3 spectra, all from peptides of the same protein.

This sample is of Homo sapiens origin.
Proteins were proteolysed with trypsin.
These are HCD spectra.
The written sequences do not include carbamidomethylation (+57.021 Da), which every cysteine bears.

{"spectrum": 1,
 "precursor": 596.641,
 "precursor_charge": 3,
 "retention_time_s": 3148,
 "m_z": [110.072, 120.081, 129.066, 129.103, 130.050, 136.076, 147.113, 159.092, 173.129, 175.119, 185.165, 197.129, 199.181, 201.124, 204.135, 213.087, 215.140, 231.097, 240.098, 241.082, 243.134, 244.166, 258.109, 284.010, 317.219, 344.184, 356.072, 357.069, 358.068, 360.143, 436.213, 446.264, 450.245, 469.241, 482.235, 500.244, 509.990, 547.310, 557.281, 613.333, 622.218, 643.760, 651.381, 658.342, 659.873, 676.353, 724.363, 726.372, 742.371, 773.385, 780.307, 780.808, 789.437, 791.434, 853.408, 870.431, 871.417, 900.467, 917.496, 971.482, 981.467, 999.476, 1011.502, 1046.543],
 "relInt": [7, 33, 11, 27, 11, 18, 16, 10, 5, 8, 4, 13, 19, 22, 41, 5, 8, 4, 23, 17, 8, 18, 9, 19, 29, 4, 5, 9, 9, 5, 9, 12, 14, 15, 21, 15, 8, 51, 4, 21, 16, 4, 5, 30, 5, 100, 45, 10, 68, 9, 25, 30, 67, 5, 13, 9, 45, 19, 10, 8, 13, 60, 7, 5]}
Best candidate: EVRDLEEQIETELGK
Estimated confidence: 99%
Peak assignments:
129.103	y1-H2O
147.113	y1
201.124	a2
204.135	y2
213.087	int ET-H2O
215.140	int LE-CO
231.097	int ET
240.098	int EQ-H2O
243.134	int LE
258.109	int EQ
317.219	y3
344.184	int IET
360.143	int ETE
436.213	b7^2+
446.264	y4
450.245	y8-H2O^2+
482.235	b4-H2O
500.244	b4
547.310	y5
613.333	b5
658.342	y6-H2O
676.353	y6
724.363	b6-H2O
742.371	b6
789.437	y7
853.408	b7-H2O
871.417	b7
900.467	y8-NH3
917.496	y8
971.482	a8
981.467	b8-H2O
999.476	b8
1046.543	y9

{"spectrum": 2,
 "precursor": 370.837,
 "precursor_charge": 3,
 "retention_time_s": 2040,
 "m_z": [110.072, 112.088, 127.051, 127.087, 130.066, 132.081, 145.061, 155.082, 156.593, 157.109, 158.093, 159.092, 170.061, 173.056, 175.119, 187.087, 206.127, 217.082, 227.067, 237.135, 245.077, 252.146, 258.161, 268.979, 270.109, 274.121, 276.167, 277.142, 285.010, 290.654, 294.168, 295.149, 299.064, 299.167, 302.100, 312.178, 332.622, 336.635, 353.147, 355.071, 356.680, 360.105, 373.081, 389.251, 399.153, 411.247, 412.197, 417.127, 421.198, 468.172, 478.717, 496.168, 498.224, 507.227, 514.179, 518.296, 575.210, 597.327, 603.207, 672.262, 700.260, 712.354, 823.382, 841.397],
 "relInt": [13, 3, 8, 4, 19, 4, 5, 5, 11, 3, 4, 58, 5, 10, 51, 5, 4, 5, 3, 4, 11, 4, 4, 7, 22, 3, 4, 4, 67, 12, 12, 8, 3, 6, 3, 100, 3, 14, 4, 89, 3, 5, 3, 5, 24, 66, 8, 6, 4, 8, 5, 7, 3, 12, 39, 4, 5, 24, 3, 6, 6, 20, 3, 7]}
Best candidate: PGDEDWVHR
Estimated confidence: 99%
Peak assignments:
110.072	H immonium
112.088	R-NH3 immonium
127.087	a2
145.061	int GD-CO
155.082	b2
156.593	y2^2+
157.109	y1-H2O
158.093	y1-NH3
159.092	W immonium
173.056	int GD
175.119	y1
206.127	y3^2+
217.082	int DE-CO
227.067	int DE-H2O
237.135	int VH
245.077	int DE
270.109	b3
290.654	y4-NH3^2+
294.168	y2-H2O
295.149	y2-NH3
299.167	y4^2+
302.100	int GDE
312.178	y2
356.680	y5^2+
360.105	int DED
399.153	b4
411.247	y3
412.197	y6-H2O^2+
417.127	int GDED
421.198	y6^2+
478.717	y7^2+
496.168	b5-H2O
498.224	y8-H2O^2+
507.227	y8^2+
514.179	b5
597.327	y4
672.262	a6
700.260	b6
712.354	y5
823.382	y6-H2O
841.397	y6

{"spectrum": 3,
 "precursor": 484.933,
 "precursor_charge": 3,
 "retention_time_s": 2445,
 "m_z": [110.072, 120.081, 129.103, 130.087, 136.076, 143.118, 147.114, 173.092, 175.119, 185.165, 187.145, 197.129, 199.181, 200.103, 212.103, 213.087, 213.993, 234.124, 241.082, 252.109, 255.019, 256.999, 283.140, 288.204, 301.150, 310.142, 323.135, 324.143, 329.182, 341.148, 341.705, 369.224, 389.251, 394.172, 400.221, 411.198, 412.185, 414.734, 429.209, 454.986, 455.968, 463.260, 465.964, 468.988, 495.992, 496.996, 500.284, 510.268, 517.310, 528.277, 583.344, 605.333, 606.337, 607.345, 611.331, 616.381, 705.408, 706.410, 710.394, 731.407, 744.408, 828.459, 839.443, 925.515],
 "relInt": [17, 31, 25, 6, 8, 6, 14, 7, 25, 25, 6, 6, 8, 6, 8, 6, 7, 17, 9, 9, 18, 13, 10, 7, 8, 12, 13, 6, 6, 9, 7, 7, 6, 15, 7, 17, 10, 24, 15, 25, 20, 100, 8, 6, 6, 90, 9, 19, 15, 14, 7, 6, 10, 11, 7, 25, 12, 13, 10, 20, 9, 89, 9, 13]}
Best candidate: QAGTAVPPDVQTLR
Estimated confidence: 98%
Peak assignments:
173.092	int TA
175.119	y1
197.129	int VP
200.103	b2
213.087	int PD
288.204	y2
301.150	int AGTA
310.142	int PPD
329.182	int VQT
341.148	b4-NH3
389.251	y3
411.198	b5-H2O
412.185	b5-NH3
414.734	y7^2+
429.209	b5
463.260	y8^2+
500.284	y4-NH3
510.268	b6-H2O
517.310	y4
528.277	b6
616.381	y5
731.407	y6
828.459	y7
925.515	y8

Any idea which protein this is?
Coiled-coil domain-containing protein 22 (CCDC22, O60826).

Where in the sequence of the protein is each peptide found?
QAGTAVPPDVQTLR (14-27), PGDEDWVHR (223-231), EVRDLEEQIETELGK (583-597).

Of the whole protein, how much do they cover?
They cover 6% of the protein, 38 of its 627 residues.